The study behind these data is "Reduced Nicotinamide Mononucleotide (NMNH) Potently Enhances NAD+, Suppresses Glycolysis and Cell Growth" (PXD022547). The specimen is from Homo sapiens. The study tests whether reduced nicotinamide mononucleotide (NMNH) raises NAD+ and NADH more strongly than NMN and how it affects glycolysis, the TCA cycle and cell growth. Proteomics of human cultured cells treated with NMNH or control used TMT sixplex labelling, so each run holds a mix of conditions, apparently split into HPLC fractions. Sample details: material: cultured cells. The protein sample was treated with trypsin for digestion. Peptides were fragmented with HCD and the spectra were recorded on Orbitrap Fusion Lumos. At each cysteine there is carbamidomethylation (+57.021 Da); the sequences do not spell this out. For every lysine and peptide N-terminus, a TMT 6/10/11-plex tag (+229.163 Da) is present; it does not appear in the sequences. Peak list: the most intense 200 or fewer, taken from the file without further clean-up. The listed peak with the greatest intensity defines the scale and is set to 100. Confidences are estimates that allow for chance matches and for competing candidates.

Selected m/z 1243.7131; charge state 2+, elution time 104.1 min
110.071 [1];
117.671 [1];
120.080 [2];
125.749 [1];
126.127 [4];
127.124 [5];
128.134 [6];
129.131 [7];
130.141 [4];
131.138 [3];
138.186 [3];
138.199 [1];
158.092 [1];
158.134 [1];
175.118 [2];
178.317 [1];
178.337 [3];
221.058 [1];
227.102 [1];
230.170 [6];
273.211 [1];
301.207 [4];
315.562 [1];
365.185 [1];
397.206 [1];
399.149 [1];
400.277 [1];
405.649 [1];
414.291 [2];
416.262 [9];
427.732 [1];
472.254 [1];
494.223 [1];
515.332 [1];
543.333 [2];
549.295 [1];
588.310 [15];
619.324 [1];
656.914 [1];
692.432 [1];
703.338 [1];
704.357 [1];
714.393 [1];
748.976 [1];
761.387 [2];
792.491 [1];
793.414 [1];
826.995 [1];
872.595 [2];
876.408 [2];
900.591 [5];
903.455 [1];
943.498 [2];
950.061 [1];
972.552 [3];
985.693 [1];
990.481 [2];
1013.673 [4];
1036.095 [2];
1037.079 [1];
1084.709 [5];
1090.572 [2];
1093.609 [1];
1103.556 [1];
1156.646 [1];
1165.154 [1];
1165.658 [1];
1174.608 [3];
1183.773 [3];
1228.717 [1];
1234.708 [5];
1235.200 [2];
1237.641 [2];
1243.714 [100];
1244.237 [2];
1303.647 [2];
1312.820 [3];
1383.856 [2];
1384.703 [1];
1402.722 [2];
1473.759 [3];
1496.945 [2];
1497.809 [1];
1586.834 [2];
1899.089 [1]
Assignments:
tag reporter: 126.13
tag reporter: 127.12
tag reporter: 128.13
tag reporter: 129.13
tag reporter: 130.14
tag reporter: 131.14
y1-NH3: 158.09
y1: 175.12
intact tag: 230.17
a1: 273.21
b1: 301.21
b2: 414.29
y4: 416.26
a3: 515.33
b3: 543.33
y6: 588.31
y7: 703.34
b10++: 748.98
b11++: 792.49
b12-H2O++: 827.00
a4: 872.60
b4: 900.59
y9: 903.46
b14++: 950.06
y17++: 972.55
y10: 990.48
b5: 1013.67
b16++: 1036.10
y18++: 1037.08
b6: 1084.71
y19++: 1093.61
y11: 1103.56
b19++: 1156.65
y12: 1174.61
b7: 1183.77
p-H2O++: 1234.71
p-H2O++ isotope: 1235.20
p++: 1243.71
y13: 1303.65
b8: 1312.82
b9: 1383.86
y14-H2O: 1384.70
y14: 1402.72
y15: 1473.76
b10: 1496.95
y16: 1586.83
b14: 1899.09
Proposed sequence: AIEKLAVEALSSLDGDLAGR [secure]
Modified residues: only the fixed ones | Formula: C103[13C]8H190N26[15N]2O35 | Precursor mass error: -1.6 ppm | Intensity explained: 85% | From protein: Creatine kinase B-type (CKB, P12277) | Location: 153-172 | Order taken from the database: S12-L13, G15-D16, L17-G19